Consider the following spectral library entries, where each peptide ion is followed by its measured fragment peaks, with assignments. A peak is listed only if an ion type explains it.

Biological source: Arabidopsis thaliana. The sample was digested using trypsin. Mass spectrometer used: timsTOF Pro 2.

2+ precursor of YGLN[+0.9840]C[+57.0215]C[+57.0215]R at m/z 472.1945
* 362.149 -> 10 = y5^2+
* 449.208 -> 11 = b4
* 463.186 -> 29 = prec-H2O^2+
* 495.186 -> 17 = y3
* 610.205 -> 100 = y4
* 723.291 -> 64 = y5
* 780.312 -> 90 = y6
Confidence in the match: 95%